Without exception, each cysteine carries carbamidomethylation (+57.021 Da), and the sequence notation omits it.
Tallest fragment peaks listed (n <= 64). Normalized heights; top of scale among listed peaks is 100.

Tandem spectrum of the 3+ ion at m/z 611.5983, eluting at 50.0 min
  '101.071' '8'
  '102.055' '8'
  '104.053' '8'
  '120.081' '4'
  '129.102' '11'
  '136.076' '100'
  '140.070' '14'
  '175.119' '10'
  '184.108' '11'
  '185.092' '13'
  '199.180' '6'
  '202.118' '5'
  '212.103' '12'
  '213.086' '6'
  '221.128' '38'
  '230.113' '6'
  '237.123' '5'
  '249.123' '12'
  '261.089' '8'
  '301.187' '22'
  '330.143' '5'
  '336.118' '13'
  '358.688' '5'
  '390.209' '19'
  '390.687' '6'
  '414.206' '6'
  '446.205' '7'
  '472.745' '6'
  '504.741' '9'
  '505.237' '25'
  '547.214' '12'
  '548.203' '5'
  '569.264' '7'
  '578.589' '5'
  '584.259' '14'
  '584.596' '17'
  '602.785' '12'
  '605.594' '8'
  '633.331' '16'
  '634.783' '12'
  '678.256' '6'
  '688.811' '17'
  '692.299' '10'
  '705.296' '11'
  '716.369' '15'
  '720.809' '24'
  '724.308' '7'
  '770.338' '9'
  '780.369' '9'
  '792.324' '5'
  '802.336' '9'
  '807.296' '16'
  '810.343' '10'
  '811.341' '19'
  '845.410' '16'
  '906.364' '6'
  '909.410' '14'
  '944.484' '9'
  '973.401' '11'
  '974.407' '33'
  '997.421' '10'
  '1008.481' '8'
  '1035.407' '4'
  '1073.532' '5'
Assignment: QTYGDMEVEM[Oxidation]KDTNR
Confidence in the match: high
Molecular formula: C73H117N21O30S2; Error: +0.8 ppm; Bond coverage: 12 of 14; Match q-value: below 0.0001
Fragment matches: y1 175.119; y3 390.209; y4 505.237; y5 633.331; y6 780.369; y6^2 390.687; y7 909.410; y8 1008.481; y8^2 504.741; y9^2 569.264; y10^2 634.783; y11^2 692.299; y12^2 720.809; y13^2 802.336; b2 230.113; y6-64 716.369; y6-64^2 358.688; y7-64 845.410; y7-18^2 446.205; y8-64 944.484; y8-64^2 472.745; y10-64^2 602.785; y12-64^2 688.811; y13-64^2 770.338; b2-18 212.103; b2-17 213.086; b5-18 547.214; b5-17 548.203; b6-18 678.256; b7-18 807.296; b8-18 906.364; b9-18 1035.407; a1 101.071; a2 202.118; prec-18^3 605.594; int ME 261.089; int YGD 336.118; imm E 102.055; imm M 104.053; imm Y 136.076

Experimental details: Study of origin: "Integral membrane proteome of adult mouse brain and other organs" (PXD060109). The sample was prepared from Mus musculus. Conditions of this sample: genotype: wild type; material: spleen; extract: integral membrane fraction (carbonate-extracted); time: adult. The peptides come from proteins digested with trypsin.